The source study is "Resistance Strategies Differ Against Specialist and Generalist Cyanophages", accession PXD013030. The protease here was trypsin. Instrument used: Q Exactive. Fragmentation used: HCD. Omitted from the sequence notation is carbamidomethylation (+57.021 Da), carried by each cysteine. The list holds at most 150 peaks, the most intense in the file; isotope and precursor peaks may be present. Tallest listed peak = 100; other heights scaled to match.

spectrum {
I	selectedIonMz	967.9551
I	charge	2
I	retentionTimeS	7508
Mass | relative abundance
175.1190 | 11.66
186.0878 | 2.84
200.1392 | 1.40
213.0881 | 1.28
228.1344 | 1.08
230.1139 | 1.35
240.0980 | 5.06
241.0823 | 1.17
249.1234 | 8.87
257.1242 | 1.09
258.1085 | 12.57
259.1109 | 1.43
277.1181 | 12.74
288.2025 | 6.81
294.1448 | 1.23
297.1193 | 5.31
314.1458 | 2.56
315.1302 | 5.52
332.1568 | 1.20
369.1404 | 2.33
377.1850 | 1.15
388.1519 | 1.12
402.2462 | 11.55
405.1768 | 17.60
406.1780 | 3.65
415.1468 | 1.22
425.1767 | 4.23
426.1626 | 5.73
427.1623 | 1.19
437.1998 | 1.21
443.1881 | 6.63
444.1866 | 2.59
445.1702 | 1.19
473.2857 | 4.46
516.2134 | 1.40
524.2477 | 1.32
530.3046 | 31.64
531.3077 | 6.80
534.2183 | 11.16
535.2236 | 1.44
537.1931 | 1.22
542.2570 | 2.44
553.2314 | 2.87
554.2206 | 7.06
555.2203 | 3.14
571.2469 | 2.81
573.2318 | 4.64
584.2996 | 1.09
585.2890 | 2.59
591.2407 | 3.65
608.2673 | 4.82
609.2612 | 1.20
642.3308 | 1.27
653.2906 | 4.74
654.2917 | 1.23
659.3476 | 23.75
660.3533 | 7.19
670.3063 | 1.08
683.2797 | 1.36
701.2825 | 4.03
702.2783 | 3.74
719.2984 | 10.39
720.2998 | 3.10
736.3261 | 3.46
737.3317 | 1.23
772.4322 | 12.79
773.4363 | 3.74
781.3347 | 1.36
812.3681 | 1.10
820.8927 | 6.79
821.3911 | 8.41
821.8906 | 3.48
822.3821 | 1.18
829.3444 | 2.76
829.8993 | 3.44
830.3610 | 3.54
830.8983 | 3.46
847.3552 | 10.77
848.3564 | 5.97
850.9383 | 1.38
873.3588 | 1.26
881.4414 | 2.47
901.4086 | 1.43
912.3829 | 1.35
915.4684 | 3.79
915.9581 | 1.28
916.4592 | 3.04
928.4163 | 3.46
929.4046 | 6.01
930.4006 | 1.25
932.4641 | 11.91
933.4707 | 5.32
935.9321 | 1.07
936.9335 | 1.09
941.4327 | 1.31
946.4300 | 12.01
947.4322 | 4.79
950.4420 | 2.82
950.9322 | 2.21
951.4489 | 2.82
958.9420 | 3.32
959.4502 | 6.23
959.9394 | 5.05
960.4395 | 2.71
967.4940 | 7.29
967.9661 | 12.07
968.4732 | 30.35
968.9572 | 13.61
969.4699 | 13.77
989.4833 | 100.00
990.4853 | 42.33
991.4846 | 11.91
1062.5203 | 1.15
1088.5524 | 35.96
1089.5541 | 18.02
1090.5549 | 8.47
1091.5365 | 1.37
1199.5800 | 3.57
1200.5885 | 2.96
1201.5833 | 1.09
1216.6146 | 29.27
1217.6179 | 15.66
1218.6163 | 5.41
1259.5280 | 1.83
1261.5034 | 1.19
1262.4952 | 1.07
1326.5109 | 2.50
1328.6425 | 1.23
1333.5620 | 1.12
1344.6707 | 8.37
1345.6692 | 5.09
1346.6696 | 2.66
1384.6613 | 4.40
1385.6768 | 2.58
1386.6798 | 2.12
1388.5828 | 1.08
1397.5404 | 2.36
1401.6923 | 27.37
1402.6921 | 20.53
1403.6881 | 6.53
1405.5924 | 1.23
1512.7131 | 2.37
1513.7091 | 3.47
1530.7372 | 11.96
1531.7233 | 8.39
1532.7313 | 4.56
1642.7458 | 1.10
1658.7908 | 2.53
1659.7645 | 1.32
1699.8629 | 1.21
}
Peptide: FEQEGQQVGCIEGANLR, 0.99
Mods: only the fixed ones
Elemental formula: C80H127N25O29S
Monoisotopic mass: 1933.8952 Da
Error: +0.2 ppm
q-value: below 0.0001
Observed mass: 1933.896 Da
Stretches of unproven order: F1-E2
Labelled peaks:
175.1190: y1 +R
288.2025: y2 +L
402.2462: y3 +N
473.2857: y4 +A
530.3046: y5 +G
659.3476: y6 +E
772.4322: y7 +I
932.4641: y8 +C
989.4833: y9 +G
1088.5524: y10 +V
1216.6146: y11 +Q
1344.6707: y12 +Q
1401.6923: y13 +G
1530.7372: y14 +E
1658.7908: y15 +Q
829.8993: y15++
277.1181: b2 +FE
405.1768: b3 +Q
534.2183: b4 +E
591.2407: b5 +G
719.2984: b6 +Q
847.3552: b7 +Q
946.4300: b8 +V
1199.5800: y11-NH3
1384.6613: y13-NH3
1512.7131: y14-H2O
1513.7091: y14-NH3
820.8927: y15-H2O++
821.3911: y15-NH3++
388.1519: b3-NH3
516.2134: b4-H2O
573.2318: b5-H2O
701.2825: b6-H2O
829.3444: b7-H2O
928.4163: b8-H2O
929.4046: b8-NH3
1259.5280: b11-NH3
1388.5828: b12-NH3
249.1234: a2
377.1850: a3
958.9420: precursor-H2O++
959.4502: precursor-NH3++
186.0878: internal GQ
200.1392: internal QV-CO
228.1344: internal QV
230.1139: internal EQ-CO
240.0980: internal EQ-H2O
257.1242: internal QQ
258.1085: internal EQ
297.1193: internal QEG-H2O
314.1458: internal GQQ
315.1302: internal QEG
443.1881: internal QEGQ
259.1109: internal EQ 13C
406.1780: b3 13C
531.3077: y5 13C
535.2236: b4 13C
660.3533: y6 13C
720.2998: b6 13C
773.4363: y7 13C
821.8906: y15-NH3++ 13C
848.3564: b7 13C
930.4006: b8-NH3 13C
933.4707: y8 13C
947.4322: b8 13C
990.4853: y9 13C
991.4846: y9 13C2
1089.5541: y10 13C
1090.5549: y10 13C2
1200.5885: y11-NH3 13C
1201.5833: y11-NH3 13C2
1217.6179: y11 13C
1218.6163: y11 13C2
1345.6692: y12 13C
1346.6696: y12 13C2
1402.6921: y13 13C
1403.6881: y13 13C2